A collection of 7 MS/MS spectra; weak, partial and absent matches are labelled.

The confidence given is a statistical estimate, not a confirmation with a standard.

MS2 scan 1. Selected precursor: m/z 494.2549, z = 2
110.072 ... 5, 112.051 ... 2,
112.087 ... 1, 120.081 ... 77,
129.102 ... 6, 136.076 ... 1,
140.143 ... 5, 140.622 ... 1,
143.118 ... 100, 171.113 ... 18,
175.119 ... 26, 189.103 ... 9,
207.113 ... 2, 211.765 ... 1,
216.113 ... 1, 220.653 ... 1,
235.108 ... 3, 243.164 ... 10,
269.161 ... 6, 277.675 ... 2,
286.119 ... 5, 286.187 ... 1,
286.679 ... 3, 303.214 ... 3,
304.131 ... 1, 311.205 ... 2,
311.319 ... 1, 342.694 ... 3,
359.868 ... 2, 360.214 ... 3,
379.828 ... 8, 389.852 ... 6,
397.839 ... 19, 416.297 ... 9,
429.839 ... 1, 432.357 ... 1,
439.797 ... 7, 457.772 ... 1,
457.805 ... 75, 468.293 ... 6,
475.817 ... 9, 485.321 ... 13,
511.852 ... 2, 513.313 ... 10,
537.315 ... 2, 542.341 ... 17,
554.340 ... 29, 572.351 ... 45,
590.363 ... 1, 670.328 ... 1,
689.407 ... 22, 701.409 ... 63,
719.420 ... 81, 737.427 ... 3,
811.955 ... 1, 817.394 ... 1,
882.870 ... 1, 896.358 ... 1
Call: GIFSS(ph)LKR
Probability correct: 98%
Fragment ions: 112.087 Imm-R-NH3, 120.081 Imm-F, 143.118 a2, 171.113 b2, 175.119 y1, 207.113 internal FS-CO, 235.108 internal FS, 243.164 y4-H3PO4 2+, 286.187 y2-NH3, 286.679 y5-H3PO4 2+, 303.214 y2, 360.214 y6-H3PO4 2+, 416.297 y3, 485.321 y4-H3PO4, 572.351 y5-H3PO4, 670.328 y5, 719.420 y6-H3PO4, 817.394 y6

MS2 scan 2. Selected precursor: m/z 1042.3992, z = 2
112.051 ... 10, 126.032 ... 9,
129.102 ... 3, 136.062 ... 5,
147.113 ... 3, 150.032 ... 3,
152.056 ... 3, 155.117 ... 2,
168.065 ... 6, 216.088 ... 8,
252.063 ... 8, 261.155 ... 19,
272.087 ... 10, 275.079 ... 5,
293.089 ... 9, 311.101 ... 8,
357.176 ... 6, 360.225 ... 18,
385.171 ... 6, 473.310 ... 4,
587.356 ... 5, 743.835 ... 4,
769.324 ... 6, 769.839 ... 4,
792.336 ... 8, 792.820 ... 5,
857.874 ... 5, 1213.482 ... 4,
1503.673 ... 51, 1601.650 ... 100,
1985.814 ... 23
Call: S(ph)DSLPGSM(ox)TDS(ph)NENIVNK
Probability correct: 30%
Other possibilities: S(ph)DSLPGS(ph)M(ox)TDSNENIVNK (20%); S(ph)DSLPGSM(ox)T(ph)DSNENIVNK (15%); SDS(ph)LPGSM(ox)TDS(ph)NENIVNK (10%)
The site of the modification is ambiguous.
Fragment ions, assuming the first: 129.102 y1-H2O, 147.113 y1, 261.155 y2, 272.087 b3-H3PO4, 357.176 internal ENI, 360.225 y3, 385.171 b4-H3PO4, 473.310 y4, 587.356 y5, 792.336 y14-H2O 2+, 792.820 y14-NH3 2+, 857.874 y15 2+, 1503.673 y14-H3PO4, 1601.650 y14

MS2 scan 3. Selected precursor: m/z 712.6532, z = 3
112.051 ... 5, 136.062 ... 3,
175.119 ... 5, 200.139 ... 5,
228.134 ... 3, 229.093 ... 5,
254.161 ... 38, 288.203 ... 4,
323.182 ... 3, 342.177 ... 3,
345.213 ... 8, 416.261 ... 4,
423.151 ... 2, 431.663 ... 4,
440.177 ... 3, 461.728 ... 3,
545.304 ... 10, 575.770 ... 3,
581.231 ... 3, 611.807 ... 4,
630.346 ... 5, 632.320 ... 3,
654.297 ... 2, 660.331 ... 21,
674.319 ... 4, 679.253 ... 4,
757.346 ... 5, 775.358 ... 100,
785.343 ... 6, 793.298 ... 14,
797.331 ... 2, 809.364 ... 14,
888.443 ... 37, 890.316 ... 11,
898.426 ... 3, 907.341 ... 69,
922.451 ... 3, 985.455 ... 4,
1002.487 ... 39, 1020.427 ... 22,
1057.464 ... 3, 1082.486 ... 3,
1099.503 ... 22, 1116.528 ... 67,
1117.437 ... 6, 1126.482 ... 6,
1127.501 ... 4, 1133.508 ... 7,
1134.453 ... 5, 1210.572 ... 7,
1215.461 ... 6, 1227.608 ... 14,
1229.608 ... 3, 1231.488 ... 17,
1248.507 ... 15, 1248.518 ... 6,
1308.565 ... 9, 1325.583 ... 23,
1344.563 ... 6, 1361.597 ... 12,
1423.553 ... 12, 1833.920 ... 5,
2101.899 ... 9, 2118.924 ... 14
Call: RPS(ph)SGNNNLNNIDDEQLR
Probability correct: 55%
Other possibilities: RPSS(ph)GNNNLNNIDDEQLR (40%)
The site of the modification is ambiguous.
Fragment ions, assuming the first: 175.119 y1, 200.139 internal NL-CO, 228.134 internal NL, 229.093 internal NN, 254.161 b2, 288.203 y2, 323.182 b3-H3PO4, 342.177 internal NNL, 416.261 y3, 461.728 b9-H3PO4 2+, 545.304 y4, 575.770 b11-H3PO4 2+, 660.331 y5, 679.253 b6, 757.346 y6-H2O, 775.358 y6, 793.298 b7, 809.364 b8-H3PO4, 888.443 y7, 890.316 b8-NH3, 907.341 b8, 922.451 b9-H3PO4, 985.455 y8-NH3, 1002.487 y8, 1020.427 b9, 1099.503 y9-NH3, 1116.528 y9, 1117.437 b10-NH3, 1229.608 y10, 1231.488 b11-NH3, 1248.507 b11, 1344.563 b12-NH3, 1361.597 b12

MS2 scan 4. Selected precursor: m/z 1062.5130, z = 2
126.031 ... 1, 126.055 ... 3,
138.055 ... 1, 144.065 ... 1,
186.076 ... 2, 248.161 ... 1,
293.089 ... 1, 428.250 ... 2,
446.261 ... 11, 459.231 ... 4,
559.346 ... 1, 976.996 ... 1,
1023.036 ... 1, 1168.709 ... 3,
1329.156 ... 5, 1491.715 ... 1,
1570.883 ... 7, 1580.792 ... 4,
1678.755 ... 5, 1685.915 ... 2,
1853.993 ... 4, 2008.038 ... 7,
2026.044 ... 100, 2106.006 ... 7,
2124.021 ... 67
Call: GDS(ph)VDSLSDGRPVSILPTTK
Probability correct: 90%
Fragment ions: 248.161 y2, 428.250 y4-H2O, 446.261 y4, 559.346 y5, 1168.709 y11, 1570.883 y15, 1580.792 b16-H3PO4, 1678.755 b16, 1685.915 y16, 1853.993 y18-H3PO4, 2124.021 prec

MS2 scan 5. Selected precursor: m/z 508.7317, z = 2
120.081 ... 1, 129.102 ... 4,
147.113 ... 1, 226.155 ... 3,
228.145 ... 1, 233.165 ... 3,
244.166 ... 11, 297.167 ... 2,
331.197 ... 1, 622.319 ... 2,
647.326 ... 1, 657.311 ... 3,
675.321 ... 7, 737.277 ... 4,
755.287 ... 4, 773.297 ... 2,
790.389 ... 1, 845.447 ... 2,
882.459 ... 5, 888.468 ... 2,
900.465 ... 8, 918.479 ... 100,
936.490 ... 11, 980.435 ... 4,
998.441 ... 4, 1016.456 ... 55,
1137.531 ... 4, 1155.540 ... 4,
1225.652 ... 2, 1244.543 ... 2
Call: RAS(ph)FGSSPK
Probability correct: 90%
Fragment ions: 120.081 Imm-F, 129.102 y1-H2O, 147.113 y1, 226.155 y2-H2O, 228.145 b2, 244.166 y2, 297.167 b3-H3PO4, 331.197 y3, 622.319 y6, 675.321 b7-H3PO4, 755.287 b7-H2O, 773.297 b7, 1016.456 prec

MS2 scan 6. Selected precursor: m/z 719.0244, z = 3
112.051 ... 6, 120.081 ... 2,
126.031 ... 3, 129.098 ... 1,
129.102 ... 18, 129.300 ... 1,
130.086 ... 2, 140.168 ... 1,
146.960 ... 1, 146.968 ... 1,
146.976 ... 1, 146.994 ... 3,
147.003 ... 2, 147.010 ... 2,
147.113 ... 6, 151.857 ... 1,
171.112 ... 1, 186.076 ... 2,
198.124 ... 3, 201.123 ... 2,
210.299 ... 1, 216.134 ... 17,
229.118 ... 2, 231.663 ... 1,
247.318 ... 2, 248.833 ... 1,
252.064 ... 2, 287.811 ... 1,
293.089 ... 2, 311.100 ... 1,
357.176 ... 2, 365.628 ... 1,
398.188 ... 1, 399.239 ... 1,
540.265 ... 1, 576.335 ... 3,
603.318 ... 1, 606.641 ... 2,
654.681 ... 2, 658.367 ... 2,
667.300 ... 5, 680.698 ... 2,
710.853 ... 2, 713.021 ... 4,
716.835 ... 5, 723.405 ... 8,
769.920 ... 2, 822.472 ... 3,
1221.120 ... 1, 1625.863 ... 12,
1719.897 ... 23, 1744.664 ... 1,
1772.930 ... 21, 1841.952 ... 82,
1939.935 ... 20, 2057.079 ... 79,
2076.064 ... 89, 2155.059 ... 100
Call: SKS(ph)FSGRPSYGVVFGTTAVK
Probability correct: 70%
Other possibilities: S(ph)KSFSGRPSYGVVFGTTAVK (10%); SKSFS(ph)GRPSYGVVFGTTAVK (5%)
The site of the modification is ambiguous.
Fragment ions, assuming the first: 120.081 Imm-F, 129.102 y1-H2O, 130.086 y1-NH3, 147.113 y1, 198.124 b2-H2O, 201.123 y4-NH3 2+, 216.134 b2, 540.265 b10-H3PO4 2+, 576.335 y6, 603.318 internal PSYGVV, 667.300 b12 2+, 713.021 prec-H2O 3+, 716.835 b13 2+, 723.405 y7, 769.920 y15 2+, 822.472 y8, 1625.863 y16, 1772.930 y17, 1841.952 y18-H3PO4, 1939.935 y18, 2155.059 prec

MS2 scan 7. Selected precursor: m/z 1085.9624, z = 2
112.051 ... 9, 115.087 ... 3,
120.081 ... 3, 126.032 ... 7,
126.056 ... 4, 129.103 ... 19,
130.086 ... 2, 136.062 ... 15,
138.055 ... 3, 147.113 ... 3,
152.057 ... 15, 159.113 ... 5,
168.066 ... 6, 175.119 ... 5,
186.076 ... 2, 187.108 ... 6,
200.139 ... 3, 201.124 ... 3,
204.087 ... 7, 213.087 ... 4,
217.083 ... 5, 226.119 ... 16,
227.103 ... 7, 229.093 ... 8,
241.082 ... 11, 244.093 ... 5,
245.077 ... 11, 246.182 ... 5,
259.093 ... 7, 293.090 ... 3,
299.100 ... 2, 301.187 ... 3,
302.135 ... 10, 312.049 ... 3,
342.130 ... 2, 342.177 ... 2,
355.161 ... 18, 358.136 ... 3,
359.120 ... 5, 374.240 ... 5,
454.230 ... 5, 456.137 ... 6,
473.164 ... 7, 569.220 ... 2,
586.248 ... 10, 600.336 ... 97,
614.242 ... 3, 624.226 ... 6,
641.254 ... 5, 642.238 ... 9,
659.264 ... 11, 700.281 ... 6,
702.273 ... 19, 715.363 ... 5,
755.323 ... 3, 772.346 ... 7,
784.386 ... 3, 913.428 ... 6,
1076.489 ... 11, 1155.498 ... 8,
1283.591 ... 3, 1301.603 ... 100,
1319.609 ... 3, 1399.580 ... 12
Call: SVDENNIPQYES(ph)DPEQVK
Probability correct: 99%
Fragment ions: 129.103 y1-H2O, 130.086 y1-NH3, 147.113 y1, 159.113 a2, 187.108 b2, 213.087 internal DP, 217.083 internal DE-CO, 226.119 internal PQ, 227.103 internal PE, 229.093 internal NN, 244.093 internal EN, 245.077 internal DE, 246.182 y2, 302.135 b3, 342.130 internal DPE, 342.177 internal NNI, 355.161 internal PEQ, 358.136 internal ENN, 359.120 internal DEN, 374.240 y3, 454.230 internal PEQV, 473.164 internal DENN, 600.336 y5, 641.254 b6-H2O, 642.238 b6-NH3, 659.264 b6, 715.363 y6, 755.323 b7-NH3, 772.346 b7, 784.386 y7-H3PO4, 913.428 y8-H3PO4, 1076.489 y9-H3PO4, 1301.603 y11-H3PO4, 1399.580 y11

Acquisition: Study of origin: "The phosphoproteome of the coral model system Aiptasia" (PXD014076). This sample is of Exaiptasia diaphana origin. Enzyme: trypsin. Fragment m/z values are singly charged equivalents where a charge could be assigned, and as recorded otherwise.